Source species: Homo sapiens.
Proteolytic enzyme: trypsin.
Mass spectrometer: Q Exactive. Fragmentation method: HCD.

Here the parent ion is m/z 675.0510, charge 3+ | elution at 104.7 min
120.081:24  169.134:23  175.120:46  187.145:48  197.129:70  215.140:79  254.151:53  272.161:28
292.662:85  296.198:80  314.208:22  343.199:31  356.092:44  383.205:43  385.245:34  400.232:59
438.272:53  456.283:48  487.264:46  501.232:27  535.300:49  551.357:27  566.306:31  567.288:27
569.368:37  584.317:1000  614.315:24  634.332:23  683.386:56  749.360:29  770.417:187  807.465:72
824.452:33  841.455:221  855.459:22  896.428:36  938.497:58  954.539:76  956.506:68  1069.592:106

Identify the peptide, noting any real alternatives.
ITVAALDASNLLASVPSPQR, 90%

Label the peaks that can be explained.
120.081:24 [none]  169.134:23 [none]  175.120:46 [y1+]  187.145:48 [a2+]  197.129:70 [b2-H2O+]  215.140:79 [b2+]  254.151:53 [internal-TVA-H2O]  272.161:28 [internal-TVA]
292.662:85 [y5++]  296.198:80 [b3-H2O+]  314.208:22 [b3+]  343.199:31 [internal-TVAA]  356.092:44 [none]  383.205:43 [y3-NH3+]  385.245:34 [b4+]  400.232:59 [y3+]
438.272:53 [b5-H2O+]  456.283:48 [b5+]  487.264:46 [y4+]  501.232:27 [none]  535.300:49 [none]  551.357:27 [b6-H2O+]  566.306:31 [y5-H2O+]  567.288:27 [y5-NH3+]
569.368:37 [b6+]  584.317:1000 [y5+]  614.315:24 [none]  634.332:23 [none]  683.386:56 [y6+]  749.360:29 [none]  770.417:187 [y7+]  807.465:72 [none]
824.452:33 [b9-H2O+]  841.455:221 [y8+]  855.459:22 [y17++]  896.428:36 [none]  938.497:58 [b10-H2O+]  954.539:76 [y9+]  956.506:68 [b10+]  1069.592:106 [b11+]

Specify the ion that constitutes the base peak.
m/z 584.317 is assigned as y5+, that is, the last 5 residues (PSPQR), charge 1+.

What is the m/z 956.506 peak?
mz=956.506; ion=b10+; description=the first 10 residues (ITVAALDASN), charge 1+

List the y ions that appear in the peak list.
y1, y3, y4, y5, y6, y7, y8, y9 and y17.